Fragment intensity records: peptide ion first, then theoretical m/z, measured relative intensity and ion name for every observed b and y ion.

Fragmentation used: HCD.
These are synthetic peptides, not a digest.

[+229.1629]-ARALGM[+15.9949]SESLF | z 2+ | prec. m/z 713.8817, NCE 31
166.086,20 [y1] 279.170,19 [y2] 301.207,3 [b1] 349.729,3 [b5^2] 366.202,1 [y3] 423.247,4 [b6^2]
457.308,4 [b2] 466.763,4 [b7^2] 528.346,1 [b3] 531.284,49 [b8^2] 574.800,100 [b9^2] 631.342,53 [b10^2]
698.451,3 [b5] 845.486,3 [b6] 932.518,2 [b7] 1061.561,9 [b8] 1126.556,1 [y10] 1148.593,13 [b9]
1261.677,3 [b10]

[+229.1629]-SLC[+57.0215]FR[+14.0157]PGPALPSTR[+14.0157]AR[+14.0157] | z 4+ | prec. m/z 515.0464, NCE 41
189.135,56 [y1] 260.172,16 [y2] 266.172,7 [y4^2] 309.688,1 [y5^2] 317.202,29 [b1] 332.870,5 [y9^3]
358.214,34 [y6^2] 384.228,6 [y11^3] 414.756,10 [y7^2] 430.286,45 [b2] 450.275,10 [y8^2] 454.255,18 [b5^2]
489.956,3 [y13^3] 498.801,27 [y9^2] 527.312,48 [y10^2] 531.292,82 [b7^2] 543.300,5 [y14^3] 575.838,100 [y11^2]
579.818,6 [b8^2] 580.995,4 [y15^3] 590.317,54 [b3] 600.005,3 [b14^3] 615.337,77 [b9^2] 618.368,5 [y5]
623.684,2 [b15^3] 671.879,16 [b10^2] 715.421,25 [y6] 737.385,16 [b4] 763.921,3 [b12^2] 814.445,4 [y14^2]
828.505,3 [y7] 899.503,3 [b14^2] 1158.629,4 [b8]

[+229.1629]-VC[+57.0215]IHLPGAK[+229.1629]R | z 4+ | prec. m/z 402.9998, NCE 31
175.119,5 [y1] 253.168,2 [y5^3] 329.239,5 [b1] 330.721,3 [y4^2] 336.549,4 [y7^3] 370.210,27 [b4^2]
379.248,100 [y5^2] 426.752,3 [b5^2] 435.790,27 [y6^2] 489.269,19 [b2] 504.319,10 [y7^2] 560.861,1 [y8^2]
602.353,26 [b3] 640.877,2 [y9^2] 739.412,6 [b4] 757.488,4 [y5]

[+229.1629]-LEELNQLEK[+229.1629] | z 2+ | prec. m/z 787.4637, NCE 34
343.254,60 [b1] 376.276,100 [y1] 472.297,69 [b2] 505.318,54 [y2] 601.339,90 [b3] 618.402,40 [y3]
714.424,46 [b4] 746.461,28 [y4] 828.466,44 [b5] 860.504,51 [y5] 956.525,49 [b6] 973.588,35 [y6]
1069.609,34 [b7] 1102.631,32 [y7] 1198.652,36 [b8] 1231.673,36 [y8]

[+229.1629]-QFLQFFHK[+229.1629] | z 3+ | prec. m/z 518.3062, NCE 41
120.081,100 [imm. F] 257.171,43 [y2^2] 330.705,6 [y3^2] 358.229,52 [b1] 376.276,89 [y1] 505.297,88 [b2]
513.335,65 [y2] 618.381,57 [b3] 660.403,19 [y3] 746.440,60 [b4] 807.471,10 [y4] 893.508,12 [b5]
935.530,2 [y5] 1040.577,2 [b6]

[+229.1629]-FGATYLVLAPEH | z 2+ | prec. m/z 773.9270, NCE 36
156.077,100 [y1] 285.119,12 [y2] 377.239,5 [b1] 382.172,55 [y3] 434.260,3 [b2] 453.209,10 [y4]
505.297,6 [b3] 566.293,1 [y5] 606.345,10 [b4] 769.408,23 [b5] 882.492,30 [b6] 981.561,25 [b7]
1094.645,12 [b8] 1165.682,5 [b9]

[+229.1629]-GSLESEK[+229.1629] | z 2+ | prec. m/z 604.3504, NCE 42
287.192,30 [b1] 374.224,41 [b2] 376.276,100 [y1] 487.308,26 [b3] 505.318,19 [y2] 592.350,36 [y3]
616.350,63 [b4] 703.382,25 [b5] 721.393,29 [y4] 832.425,26 [b6] 834.477,9 [y5]

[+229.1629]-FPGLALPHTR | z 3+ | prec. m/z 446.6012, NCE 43
175.119,35 [y1] 207.116,23 [y3^2] 255.643,19 [y4^2] 276.167,26 [y2] 377.239,100 [b1] 413.226,31 [y3]
474.291,6 [b2] 510.278,75 [y4] 531.313,82 [b3] 623.362,5 [y5] 644.397,44 [b4] 694.399,5 [y6]
715.434,14 [b5]

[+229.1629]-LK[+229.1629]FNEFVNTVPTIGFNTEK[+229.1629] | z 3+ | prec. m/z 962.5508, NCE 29
343.254,10 [b1] 376.276,23 [y1] 424.294,2 [b3^2] 505.318,7 [y2] 545.837,9 [b5^2] 606.366,9 [y3]
618.345,19 [y9^2] 619.371,20 [b6^2] 668.905,21 [b7^2] 720.409,12 [y4] 725.927,39 [b8^2] 776.450,50 [b9^2]
825.985,25 [b10^2] 867.477,7 [y5] 898.493,3 [y14^2] 924.499,31 [y6] 1037.583,7 [y7] 1090.666,3 [b5]
1138.631,7 [y8] 1235.683,100 [y9] 1334.752,5 [y10] 1336.803,4 [b7] 1435.799,3 [y11] 1450.846,4 [b8]
1549.842,2 [y12] 1551.894,4 [b9] 1650.962,5 [b10]

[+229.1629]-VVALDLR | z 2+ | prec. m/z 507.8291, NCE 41
175.119,28 [y1] 288.203,100 [y2] 329.239,22 [b1] 403.230,1 [y3] 428.307,16 [b2] 499.344,21 [b3]
587.351,2 [y5] 612.428,8 [b4] 686.420,4 [y6] 727.455,30 [b5]

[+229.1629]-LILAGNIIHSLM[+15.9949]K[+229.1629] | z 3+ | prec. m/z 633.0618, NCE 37
343.254,16 [b1] 376.276,22 [y1] 430.747,40 [y5^2] 456.338,20 [b2] 487.289,5 [y6^2] 523.311,17 [y2]
569.422,26 [b3] 587.879,24 [b9^2] 629.363,1 [y9^2] 631.395,17 [b10^2] 636.395,18 [y3] 640.460,23 [b4]
687.937,2 [b11^2] 697.481,25 [b5] 721.424,1 [y11^2] 723.427,38 [y4] 761.455,1 [b12^2] 777.966,1 [y12^2]
811.524,100 [b6] 860.486,21 [y5] 924.608,54 [b7] 973.570,3 [y6] 1037.692,34 [b8]

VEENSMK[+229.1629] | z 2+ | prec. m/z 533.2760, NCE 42
229.118,31 [b2] 376.276,100 [y1] 507.316,40 [y2] 594.348,32 [y3] 708.391,23 [y4] 837.434,17 [y5]